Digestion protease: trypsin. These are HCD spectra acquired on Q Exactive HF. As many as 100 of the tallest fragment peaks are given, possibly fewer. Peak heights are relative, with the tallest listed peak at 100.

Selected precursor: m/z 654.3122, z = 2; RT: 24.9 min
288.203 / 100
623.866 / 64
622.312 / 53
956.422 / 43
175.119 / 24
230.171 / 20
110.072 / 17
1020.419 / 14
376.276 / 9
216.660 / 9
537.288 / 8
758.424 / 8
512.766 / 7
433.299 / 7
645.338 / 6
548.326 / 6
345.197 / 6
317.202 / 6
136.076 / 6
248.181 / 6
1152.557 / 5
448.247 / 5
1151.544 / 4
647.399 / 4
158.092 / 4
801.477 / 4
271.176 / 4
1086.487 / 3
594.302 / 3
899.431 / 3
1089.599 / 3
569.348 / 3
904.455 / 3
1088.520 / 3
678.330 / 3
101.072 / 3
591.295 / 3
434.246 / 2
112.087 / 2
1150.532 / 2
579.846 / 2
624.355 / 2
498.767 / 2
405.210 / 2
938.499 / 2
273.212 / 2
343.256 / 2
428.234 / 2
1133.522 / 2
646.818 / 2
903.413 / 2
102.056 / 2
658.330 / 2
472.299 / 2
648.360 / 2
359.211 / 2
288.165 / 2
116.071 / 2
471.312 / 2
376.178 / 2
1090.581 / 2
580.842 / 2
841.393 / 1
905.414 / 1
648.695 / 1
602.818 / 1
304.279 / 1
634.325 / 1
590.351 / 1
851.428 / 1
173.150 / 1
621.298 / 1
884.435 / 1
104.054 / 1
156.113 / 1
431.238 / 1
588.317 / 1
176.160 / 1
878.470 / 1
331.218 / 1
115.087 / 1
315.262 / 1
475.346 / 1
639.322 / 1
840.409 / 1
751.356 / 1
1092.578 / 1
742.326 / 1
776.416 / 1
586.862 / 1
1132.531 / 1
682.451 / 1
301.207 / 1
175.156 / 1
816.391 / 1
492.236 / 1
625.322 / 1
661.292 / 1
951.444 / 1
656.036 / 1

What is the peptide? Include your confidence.
(tmt)-DM(ox)YSYDIR (95%)

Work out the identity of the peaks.
immonium M = 104.054 | immonium R-NH3 = 112.087 | immonium Y = 136.076 | y1-NH3+ = 158.092 | y1+ = 175.119 | intact tag = 230.171 | y2-NH3+ = 271.176 | y2+ = 288.203 | a1+ = 317.202 | b1+ = 345.197 | b2-CH4SO+ = 428.234 | b2+ = 492.236 | b3-CH4SO+ = 591.295 | p-CH4SO++ = 622.312 | b4-CH4SO+ = 678.330 | b4+ = 742.326 | y6+ = 816.391 | b5-CH4SO+ = 841.393 | y7-CH4SO+ = 899.431 | b6-CH4SO+ = 956.422 | b6+ = 1020.419

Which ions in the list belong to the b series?
b1, b2, b4 and b6.